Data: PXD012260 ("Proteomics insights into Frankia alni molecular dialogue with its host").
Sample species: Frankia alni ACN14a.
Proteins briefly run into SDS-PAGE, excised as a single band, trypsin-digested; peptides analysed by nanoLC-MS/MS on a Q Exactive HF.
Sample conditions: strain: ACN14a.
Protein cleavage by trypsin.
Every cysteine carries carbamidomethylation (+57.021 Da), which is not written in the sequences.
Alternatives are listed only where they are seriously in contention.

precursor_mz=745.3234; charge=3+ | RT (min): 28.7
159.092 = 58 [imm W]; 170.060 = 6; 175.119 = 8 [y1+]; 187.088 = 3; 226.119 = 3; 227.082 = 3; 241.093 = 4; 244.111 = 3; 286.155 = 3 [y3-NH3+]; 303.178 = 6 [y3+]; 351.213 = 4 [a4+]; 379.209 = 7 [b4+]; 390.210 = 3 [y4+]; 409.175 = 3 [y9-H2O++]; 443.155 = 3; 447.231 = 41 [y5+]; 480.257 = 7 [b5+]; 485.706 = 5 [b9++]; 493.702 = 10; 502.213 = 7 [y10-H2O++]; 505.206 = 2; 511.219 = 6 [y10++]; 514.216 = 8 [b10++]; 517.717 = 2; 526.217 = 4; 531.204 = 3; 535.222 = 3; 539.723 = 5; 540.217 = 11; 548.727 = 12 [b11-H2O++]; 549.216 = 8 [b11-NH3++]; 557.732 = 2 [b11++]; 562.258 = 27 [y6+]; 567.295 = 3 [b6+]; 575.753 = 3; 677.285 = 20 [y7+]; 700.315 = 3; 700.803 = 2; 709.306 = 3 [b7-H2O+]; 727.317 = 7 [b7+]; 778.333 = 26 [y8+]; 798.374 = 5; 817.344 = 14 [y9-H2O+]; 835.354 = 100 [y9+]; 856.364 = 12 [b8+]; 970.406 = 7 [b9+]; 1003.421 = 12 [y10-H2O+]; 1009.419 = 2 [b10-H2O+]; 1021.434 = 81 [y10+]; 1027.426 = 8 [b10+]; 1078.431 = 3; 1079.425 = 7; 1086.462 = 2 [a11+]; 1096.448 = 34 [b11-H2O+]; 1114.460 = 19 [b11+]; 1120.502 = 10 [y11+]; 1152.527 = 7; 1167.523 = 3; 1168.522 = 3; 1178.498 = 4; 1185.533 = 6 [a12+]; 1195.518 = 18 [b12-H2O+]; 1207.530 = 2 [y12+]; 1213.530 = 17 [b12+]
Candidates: {"AGLHTSCENGSVWGTDDGSGAR": "99%"}
PTMs: only the fixed ones
Formula: C89H136N30O36S
Precursor mass error: +1.3 ppm
Matched intensity: 85%
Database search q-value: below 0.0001
Organism: Frankia alni
Observed mass: 2232.948 Da